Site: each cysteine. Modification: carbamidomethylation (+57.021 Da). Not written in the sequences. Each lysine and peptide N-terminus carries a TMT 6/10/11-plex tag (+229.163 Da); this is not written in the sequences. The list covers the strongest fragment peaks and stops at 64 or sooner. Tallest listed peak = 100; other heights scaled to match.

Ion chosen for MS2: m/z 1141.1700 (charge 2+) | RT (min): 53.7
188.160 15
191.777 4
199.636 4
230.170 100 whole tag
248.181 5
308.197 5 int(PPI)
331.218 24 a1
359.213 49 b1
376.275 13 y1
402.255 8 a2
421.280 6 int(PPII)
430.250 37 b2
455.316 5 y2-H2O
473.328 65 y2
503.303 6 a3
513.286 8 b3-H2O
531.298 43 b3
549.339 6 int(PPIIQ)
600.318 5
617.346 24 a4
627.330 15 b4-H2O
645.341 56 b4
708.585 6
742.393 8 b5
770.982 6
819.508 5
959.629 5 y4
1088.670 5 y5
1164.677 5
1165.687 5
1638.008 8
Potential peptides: {"EATNPPIIQEEKPK": 0.99}
Modifications: only the fixed ones
Elemental formula: C94[13C]12H176N21[15N]3O30
Error: -1.9 ppm
Intensity explained: 88%
Cleavages seen: 9 of 13
Taxon: Mus musculus
Precursor neutral mass: 2280.325 Da
Order not fixed by the main ion series: P6-Q9, E11-K12

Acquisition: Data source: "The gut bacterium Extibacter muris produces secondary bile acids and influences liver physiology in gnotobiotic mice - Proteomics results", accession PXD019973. Derived from Mus musculus. Mice were colonized from birth with the minimal microbiota Oligo-MM with or without Extibacter muris and fed a low-fat or high-fat diet for eight weeks. Liver proteomes were measured by TMT-labelled untargeted proteomics to assess the effect of E. muris colonization. Sample conditions: material: liver. Peptides were produced with trypsin as the protease. Measured on Q Exactive HF.